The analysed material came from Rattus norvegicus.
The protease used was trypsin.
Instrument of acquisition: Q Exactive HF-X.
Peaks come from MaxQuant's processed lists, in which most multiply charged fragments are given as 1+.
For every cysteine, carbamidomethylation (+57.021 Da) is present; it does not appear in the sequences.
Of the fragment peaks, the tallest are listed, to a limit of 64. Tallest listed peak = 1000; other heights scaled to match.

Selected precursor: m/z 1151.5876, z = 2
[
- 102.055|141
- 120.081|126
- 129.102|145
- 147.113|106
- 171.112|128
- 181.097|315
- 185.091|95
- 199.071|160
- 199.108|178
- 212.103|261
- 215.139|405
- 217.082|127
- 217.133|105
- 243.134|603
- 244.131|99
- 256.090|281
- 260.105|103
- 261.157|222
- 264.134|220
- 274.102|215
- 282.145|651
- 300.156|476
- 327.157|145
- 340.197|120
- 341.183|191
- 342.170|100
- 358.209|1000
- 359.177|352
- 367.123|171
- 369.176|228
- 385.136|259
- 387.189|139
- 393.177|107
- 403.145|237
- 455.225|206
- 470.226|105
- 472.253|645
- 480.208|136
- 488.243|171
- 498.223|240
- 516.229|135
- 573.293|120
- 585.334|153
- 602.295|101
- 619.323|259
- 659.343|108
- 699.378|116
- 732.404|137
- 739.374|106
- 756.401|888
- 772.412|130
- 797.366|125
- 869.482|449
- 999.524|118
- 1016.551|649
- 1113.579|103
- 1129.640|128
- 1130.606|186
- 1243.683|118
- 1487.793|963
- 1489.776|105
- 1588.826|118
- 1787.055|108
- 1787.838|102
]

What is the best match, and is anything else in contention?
{"IEGSEPTTPFNLFIGNLNPNK": "99%"}

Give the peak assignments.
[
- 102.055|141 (immonium E)
- 120.081|126 (immonium F)
- 129.102|145 (y1-18)
- 147.113|106 (y1)
- 171.112|128 (IG internal)
- 181.097|315 (PT-18 internal)
- 185.091|95 (?)
- 199.071|160 (SE-18 internal)
- 199.108|178 (PT internal)
- 212.103|261 (NP internal)
- 215.139|405 (a2)
- 217.082|127 (SE internal)
- 217.133|105 (?)
- 243.134|603 (b2)
- 244.131|99 (y2-17)
- 256.090|281 (?)
- 260.105|103 (?)
- 261.157|222 (y2)
- 264.134|220 (?)
- 274.102|215 (EGS internal)
- 282.145|651 (b3-18)
- 300.156|476 (b3)
- 327.157|145 (?)
- 340.197|120 (y3-18)
- 341.183|191 (y3-17)
- 342.170|100 (?)
- 358.209|1000 (y3)
- 359.177|352 (?)
- 367.123|171 (?)
- 369.176|228 (b4-18)
- 385.136|259 (?)
- 387.189|139 (b4)
- 393.177|107 (?)
- 403.145|237 (EGSE internal)
- 455.225|206 (y4-17)
- 470.226|105 (?)
- 472.253|645 (y4)
- 480.208|136 (?)
- 488.243|171 (?)
- 498.223|240 (b5-18)
- 516.229|135 (b5)
- 573.293|120 (?)
- 585.334|153 (y5)
- 602.295|101 (?)
- 619.323|259 (PFNLF internal)
- 659.343|108 (?)
- 699.378|116 (y6)
- 732.404|137 (PFNLFI internal)
- 739.374|106 (y7-17)
- 756.401|888 (y7)
- 772.412|130 (?)
- 797.366|125 (b8-18)
- 869.482|449 (y8)
- 999.524|118 (y9-17)
- 1016.551|649 (y9)
- 1113.579|103 (?)
- 1129.640|128 (y10)
- 1130.606|186 (?)
- 1243.683|118 (y11)
- 1487.793|963 (y13)
- 1489.776|105 (?)
- 1588.826|118 (?)
- 1787.055|108 (?)
- 1787.838|102 (?)
]

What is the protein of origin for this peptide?
Nucleolin (Ncl, P13383), residues 302 to 322.